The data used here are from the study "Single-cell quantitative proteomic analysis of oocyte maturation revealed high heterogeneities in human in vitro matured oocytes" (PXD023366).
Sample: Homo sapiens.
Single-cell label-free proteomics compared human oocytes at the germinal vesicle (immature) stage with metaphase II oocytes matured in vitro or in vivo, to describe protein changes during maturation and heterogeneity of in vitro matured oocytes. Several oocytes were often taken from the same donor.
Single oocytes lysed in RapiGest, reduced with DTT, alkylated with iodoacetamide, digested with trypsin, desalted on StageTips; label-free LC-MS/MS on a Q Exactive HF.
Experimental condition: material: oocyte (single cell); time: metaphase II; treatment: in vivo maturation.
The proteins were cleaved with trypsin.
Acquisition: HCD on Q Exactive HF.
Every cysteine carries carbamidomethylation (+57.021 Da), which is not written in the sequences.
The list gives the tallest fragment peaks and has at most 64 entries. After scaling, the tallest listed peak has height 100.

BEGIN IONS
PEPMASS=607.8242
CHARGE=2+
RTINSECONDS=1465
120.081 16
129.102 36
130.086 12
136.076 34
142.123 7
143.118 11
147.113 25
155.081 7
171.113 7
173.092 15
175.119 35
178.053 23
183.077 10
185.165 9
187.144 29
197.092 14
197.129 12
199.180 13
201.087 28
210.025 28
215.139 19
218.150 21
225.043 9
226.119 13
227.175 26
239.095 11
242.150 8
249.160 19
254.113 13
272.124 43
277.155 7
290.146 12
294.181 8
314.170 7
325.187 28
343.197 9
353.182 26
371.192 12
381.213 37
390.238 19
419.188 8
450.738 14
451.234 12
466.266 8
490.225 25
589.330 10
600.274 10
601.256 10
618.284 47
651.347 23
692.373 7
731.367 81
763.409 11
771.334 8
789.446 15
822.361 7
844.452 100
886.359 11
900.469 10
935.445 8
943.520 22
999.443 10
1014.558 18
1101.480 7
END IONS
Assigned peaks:
175.119	y1
290.146	y2
419.188	y3
490.225	y4
618.284	y5
731.367	y6
844.452	y7
943.520	y8
1014.558	y9
201.087	b2
272.124	b3
371.192	b4
600.274	y5-H2O
601.256	y5-NH3
183.077	b2-H2O
254.113	b3-H2O
353.182	b4-H2O
466.266	b5-H2O
173.092	a2
343.197	a4
143.118	internal AV-CO
171.113	internal AV
199.180	internal LL-CO
227.175	internal LL
242.150	internal LQ
Proposed peptide: EAAVLLQAEDR
Assignment confidence: confident
Modifications: none | Monoisotopic mass: 1213.6303 Da | Mass error: +2.9 ppm | Cleavages seen: 9 of 10 | From protein: Malonyl-CoA decarboxylase, mitochondrial (MLYCD, O95822) | Protein positions: 118-128 | Measured neutral mass: 1213.634 Da | Order taken from the database: E1-A2